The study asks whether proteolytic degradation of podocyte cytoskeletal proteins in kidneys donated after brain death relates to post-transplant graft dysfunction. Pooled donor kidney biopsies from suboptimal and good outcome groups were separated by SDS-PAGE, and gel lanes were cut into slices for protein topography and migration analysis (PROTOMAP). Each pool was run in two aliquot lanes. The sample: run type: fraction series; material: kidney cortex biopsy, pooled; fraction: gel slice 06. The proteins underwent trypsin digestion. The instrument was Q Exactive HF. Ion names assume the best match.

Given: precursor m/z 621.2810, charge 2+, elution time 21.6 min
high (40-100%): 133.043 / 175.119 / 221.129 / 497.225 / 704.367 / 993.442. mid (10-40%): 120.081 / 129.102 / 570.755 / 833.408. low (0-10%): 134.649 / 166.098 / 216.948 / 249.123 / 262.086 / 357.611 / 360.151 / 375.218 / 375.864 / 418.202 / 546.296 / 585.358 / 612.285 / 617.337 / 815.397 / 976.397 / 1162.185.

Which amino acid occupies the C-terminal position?
The residue is arginine (R).

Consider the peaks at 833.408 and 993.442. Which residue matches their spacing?
For a gap of 160.034, the match is cysteine (C) with carbamidomethylation, with residue mass 160.031.

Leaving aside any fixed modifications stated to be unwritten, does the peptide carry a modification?
Yes, this peptide carries carbamidomethylation on C3.

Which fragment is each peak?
{"175.119": "y1", "418.202": "y3", "546.296": "y4", "617.337": "y5", "704.367": "y6", "833.408": "y7", "993.442": "y8", "497.225": "y8(2+)", "570.755": "y9(2+)", "249.123": "b2", "815.397": "y7-H2O", "976.397": "y8-NH3", "221.129": "a2", "612.285": "prec-H2O(2+)", "120.081": "imm(F)", "133.043": "imm(C(cam))"}

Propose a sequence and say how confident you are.
#1 TFC(cam)ESAKQDR	99%

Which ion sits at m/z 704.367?
m/z 704.367, ion y6, the last 6 residues (SAKQDR), charge 1+.